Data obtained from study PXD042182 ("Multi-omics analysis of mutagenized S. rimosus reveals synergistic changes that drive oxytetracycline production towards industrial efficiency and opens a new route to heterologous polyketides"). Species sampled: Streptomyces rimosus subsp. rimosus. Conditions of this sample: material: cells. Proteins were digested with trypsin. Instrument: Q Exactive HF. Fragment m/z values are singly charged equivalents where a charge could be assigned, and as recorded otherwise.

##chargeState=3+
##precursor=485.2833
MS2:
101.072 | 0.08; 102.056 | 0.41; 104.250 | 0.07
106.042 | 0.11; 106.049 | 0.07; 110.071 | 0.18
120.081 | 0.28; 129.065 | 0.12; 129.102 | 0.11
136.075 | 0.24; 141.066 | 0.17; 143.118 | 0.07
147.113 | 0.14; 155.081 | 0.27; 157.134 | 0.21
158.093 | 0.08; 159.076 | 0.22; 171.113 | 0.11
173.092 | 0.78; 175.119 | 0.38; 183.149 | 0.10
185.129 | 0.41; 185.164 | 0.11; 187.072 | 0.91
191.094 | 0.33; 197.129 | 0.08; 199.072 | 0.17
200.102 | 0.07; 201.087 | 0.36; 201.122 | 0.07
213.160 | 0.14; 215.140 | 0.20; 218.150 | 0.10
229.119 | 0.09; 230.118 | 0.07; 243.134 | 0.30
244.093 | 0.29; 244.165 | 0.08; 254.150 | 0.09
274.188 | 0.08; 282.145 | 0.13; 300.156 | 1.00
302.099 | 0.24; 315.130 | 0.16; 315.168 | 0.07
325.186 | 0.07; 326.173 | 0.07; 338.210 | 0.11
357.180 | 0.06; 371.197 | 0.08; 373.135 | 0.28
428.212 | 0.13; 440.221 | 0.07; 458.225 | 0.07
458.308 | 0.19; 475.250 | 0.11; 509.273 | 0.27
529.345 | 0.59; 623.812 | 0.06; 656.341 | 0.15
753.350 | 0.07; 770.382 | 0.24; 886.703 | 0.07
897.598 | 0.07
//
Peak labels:
m/z 175.12: y1
m/z 274.19: y2
m/z 458.31: y4
m/z 529.35: y5
m/z 129.07: b2
m/z 315.13: b4
m/z 428.21: b5
m/z 101.07: a2
m/z 158.09: a3
m/z 102.06: imm(E)
Match: AGGELIAEAIAALVR
Estimated probability: 90%
Calculated monoisotopic mass: 1452.8300 Da; Precursor error: -1.3 ppm; Share of listed intensity explained: 18%; Cleavages seen: 7 of 14; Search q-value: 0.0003; Source protein: Glucosamine-6-phosphate deaminase (nagB, A0ABY3YYK0); Protein positions: 11-25; Organism: Streptomyces rimosus; Observed mass: 1452.828 Da; Order not fixed by the main ion series: A1-G2, G3-E4, I6-I10, A12-L13